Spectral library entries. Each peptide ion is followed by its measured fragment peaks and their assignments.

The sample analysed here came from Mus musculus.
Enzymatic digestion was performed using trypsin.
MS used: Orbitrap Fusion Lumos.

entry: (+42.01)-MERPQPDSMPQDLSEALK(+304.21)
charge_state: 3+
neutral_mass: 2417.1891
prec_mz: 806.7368
mzs: [451.319, 1114.463, 1086.468, 341.145, 564.403, 896.391, 983.423, 1454.599, 635.440, 684.312, 226.118, 851.514, 1077.603, 459.201, 305.213, 323.224, 965.414, 230.169, 656.315, 1096.449, 181.587, 110.071, 764.481, 388.287, 175.118, 418.298, 324.118, 1458.755, 136.075, 115.086, 120.080, 201.123, 1339.579, 269.123, 288.118, 454.229, 1068.456, 450.315, 244.092, 198.123, 1193.634, 217.081, 420.240, 282.108, 472.185, 982.439, 1455.735, 955.427, 213.086, 406.261, 612.827, 300.119, 746.471, 185.091, 1084.450, 298.139, 431.205, 1132.101, 1114.370, 269.160, 393.139, 732.886, 1311.585, 1621.925]
intensities: [1.00, 0.97, 0.92, 0.64, 0.51, 0.40, 0.34, 0.31, 0.30, 0.27, 0.25, 0.22, 0.16, 0.16, 0.16, 0.12, 0.12, 0.11, 0.10, 0.09, 0.09, 0.08, 0.08, 0.08, 0.07, 0.07, 0.07, 0.06, 0.06, 0.06, 0.06, 0.06, 0.06, 0.06, 0.05, 0.05, 0.05, 0.05, 0.05, 0.05, 0.04, 0.04, 0.04, 0.04, 0.04, 0.04, 0.04, 0.04, 0.04, 0.03, 0.03, 0.03, 0.03, 0.03, 0.03, 0.03, 0.03, 0.03, 0.03, 0.03, 0.03, 0.03, 0.03, 0.03]
label: ["y1", "b9", "a9", "QPD internal", "y2", "b7", "b8", "b12", "y3", "b5", "PQ internal", "y5", null, "b3", "intact tag", null, "b8-H2O", null, "a5", "b9-H2O", null, null, "y4", null, null, null, null, null, null, null, null, "LS internal", "b11", null, "SEA internal", "PQDL internal", null, null, "QD internal", "PQ-CO internal", null, "SE internal", null, "PDS-H2O internal", "MPQD internal", null, null, "a8", "PD internal", null, null, "PDS internal", "y4-H2O", "PD-CO internal", null, null, "a3", null, null, null, null, null, "a11", null]
Assignment confidence: very strong

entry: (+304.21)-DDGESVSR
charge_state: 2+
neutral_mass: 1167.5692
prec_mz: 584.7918
mzs: [1012.452, 634.315, 749.341, 1008.439, 175.119, 448.251, 996.433, 808.363, 721.331, 1167.718, 245.124, 1040.448, 535.267, 995.435, 790.352, 991.418, 994.431, 939.411, 993.426, 1013.591, 420.241, 230.170, 158.092, 592.289, 575.786, 687.410, 360.198, 262.151, 245.076, 731.330, 616.304, 1037.437, 630.388, 921.389, 907.431, 693.336, 732.315, 305.214, 519.356, 361.219, 780.368, 952.566, 112.087, 302.098, 879.436, 1011.620, 847.341, 430.240, 744.430, 110.071, 274.103, 617.288, 159.113, 889.421, 475.225, 978.419, 371.119, 116.070, 864.367, 115.086, 187.107, 502.331, 256.092, 857.501]
intensities: [1.00, 0.48, 0.27, 0.22, 0.16, 0.15, 0.11, 0.10, 0.09, 0.08, 0.07, 0.07, 0.07, 0.06, 0.06, 0.05, 0.05, 0.04, 0.04, 0.04, 0.04, 0.04, 0.04, 0.04, 0.04, 0.03, 0.03, 0.03, 0.03, 0.03, 0.02, 0.02, 0.02, 0.02, 0.02, 0.02, 0.02, 0.02, 0.02, 0.02, 0.02, 0.02, 0.02, 0.02, 0.02, 0.02, 0.02, 0.01, 0.01, 0.01, 0.01, 0.01, 0.01, 0.01, 0.01, 0.01, 0.01, 0.01, 0.01, 0.01, 0.01, 0.01, 0.01, 0.01]
label: [null, "y6", "y7", null, "y1", "y4", null, "b5", "b4", null, "y2-NH3", null, "b2", null, "b5-H2O", null, null, null, null, null, "b1", null, "y1-NH3", "b3", "parent-H2O++", null, null, "y2", null, "y7-H2O", "y6-H2O", null, null, null, "b6", "a4", "y7-NH3", "intact tag", null, "y3", "a5", null, "immonium R-NH3", "DGE internal", "a6", null, null, "y4-H2O", null, null, "GES internal", "y6-NH3", "SV-CO internal", "b6-H2O", null, null, null, null, null, null, "SV internal", null, "GES-H2O internal", null]
Assignment confidence: very strong

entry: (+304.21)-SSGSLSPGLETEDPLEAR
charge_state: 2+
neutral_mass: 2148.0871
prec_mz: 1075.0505
mzs: [585.334, 246.155, 1992.962, 175.118, 623.331, 1644.882, 1326.652, 736.414, 230.169, 605.320, 568.308, 742.325, 824.448, 392.245, 183.149, 211.143, 708.420, 340.186, 305.213, 930.451, 158.092, 795.451, 434.256, 1414.678, 411.223, 536.298, 451.319, 595.335, 181.587, 701.359, 358.171, 268.165, 1527.769, 700.359, 340.161, 213.086, 718.407, 397.207, 364.250, 215.138, 967.341, 955.347, 1565.765, 1989.945, 805.432, 155.081, 232.176, 548.371, 1091.609, 577.325, 857.483, 229.129, 925.328, 683.334, 375.197, 1726.818, 479.278, 480.244, 567.322, 754.262, 406.261, 1046.540, 586.374, 1471.765]
intensities: [1.00, 0.15, 0.10, 0.09, 0.08, 0.08, 0.07, 0.06, 0.06, 0.05, 0.05, 0.05, 0.05, 0.04, 0.04, 0.04, 0.04, 0.03, 0.03, 0.03, 0.03, 0.03, 0.02, 0.02, 0.02, 0.02, 0.02, 0.02, 0.02, 0.02, 0.02, 0.01, 0.01, 0.01, 0.01, 0.01, 0.01, 0.01, 0.01, 0.01, 0.01, 0.01, 0.01, 0.01, 0.01, 0.01, 0.01, 0.01, 0.01, 0.01, 0.01, 0.01, 0.01, 0.01, 0.01, 0.01, 0.01, 0.01, 0.01, 0.01, 0.01, 0.01, 0.01, 0.01]
label: ["y5", "y2", null, "y1", "b4", null, "y12", "b5", null, "b4-H2O", "y5-NH3", null, null, "b1", "PL-CO internal", "PL internal", "a5", "PLE internal", "intact tag", "y8", "y1-NH3", null, null, null, "PLEA internal", "b3", null, "a4", null, null, "y3-NH3", "PGL internal", null, "y6", null, "DP internal", "b5-H2O", "PGLE internal", "a1", null, null, null, null, null, "b6-H2O", "PG internal", null, null, null, null, null, "y2-NH3", null, "y6-NH3", "y3", null, "b2", null, "y5-H2O", null, null, null, null, null]
Assignment confidence: very strong